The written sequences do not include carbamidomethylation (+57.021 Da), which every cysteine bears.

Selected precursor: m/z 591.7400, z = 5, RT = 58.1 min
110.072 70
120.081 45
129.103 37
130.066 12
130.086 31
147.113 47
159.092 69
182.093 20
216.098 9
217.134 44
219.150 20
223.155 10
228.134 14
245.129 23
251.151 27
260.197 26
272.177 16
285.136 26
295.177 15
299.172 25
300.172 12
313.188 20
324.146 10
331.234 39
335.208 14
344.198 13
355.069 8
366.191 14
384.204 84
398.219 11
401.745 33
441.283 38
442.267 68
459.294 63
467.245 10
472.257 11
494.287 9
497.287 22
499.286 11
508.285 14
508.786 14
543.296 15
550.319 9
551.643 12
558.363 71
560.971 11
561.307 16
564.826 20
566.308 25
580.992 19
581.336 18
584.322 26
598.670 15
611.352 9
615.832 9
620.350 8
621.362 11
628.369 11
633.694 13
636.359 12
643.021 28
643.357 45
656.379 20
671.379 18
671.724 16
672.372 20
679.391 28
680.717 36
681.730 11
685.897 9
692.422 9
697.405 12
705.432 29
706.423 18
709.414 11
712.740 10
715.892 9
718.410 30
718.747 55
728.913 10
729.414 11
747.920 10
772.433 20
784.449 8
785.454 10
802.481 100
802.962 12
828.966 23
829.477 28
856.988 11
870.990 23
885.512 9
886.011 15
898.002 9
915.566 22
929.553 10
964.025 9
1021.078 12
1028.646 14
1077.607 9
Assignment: VFHLSLSQSVVLRHHWILPFVQALK
Posterior probability: 90%
Other possibilities: none in contention
Modifications: none | Monoisotopic mass: 2953.6807 Da | Protein match: U6 snRNA phosphodiesterase 1 (USB1, Q9BQ65) | Protein positions: 118-142 | Protein's organism: Homo sapiens | Observed mass: 2953.664 Da
Labelled peaks:
ion	m/z
imm(H)	110.072
imm(F)	120.081
y1-H2O	129.103
y1-NH3	130.086
y1	147.113
imm(W)	159.092
internal SQ	216.098
internal PF-CO	217.134
a2	219.150
internal HL-CO	223.155
internal VQ	228.134
internal PF	245.129
internal HL	251.151
y2	260.197
internal WI-CO	272.177
internal FH	285.136
internal VQA	299.172
internal WI	300.172
internal QAL	313.188
internal HW	324.146
y3	331.234
internal PFV	344.198
b3-H2O	366.191
b3	384.204
internal FHL	398.219
y7(2+)	401.745
y4-H2O	441.283
y4-NH3	442.267
y4	459.294
internal PFVQ	472.257
b4	497.287
internal PFVQA	543.296
internal HWIL	550.319
y5	558.363
b5-H2O	566.308
b15(3+)	580.992
b5	584.322
b16(3+)	643.021
b16(3+) 13C	643.357
internal PFVQAL	656.379
b6-H2O	679.391
b17(3+)	680.717
b6	697.405
y6	705.432
b18(3+)	718.410
b18(3+) 13C	718.747
y7-NH3	785.454
y7	802.481
b15(2+)	870.990
y8	915.566
b16(2+)	964.025
y9	1028.646

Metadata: organism=Homo sapiens. Cleaved with trypsin. MS2 fragmentation method: HCD.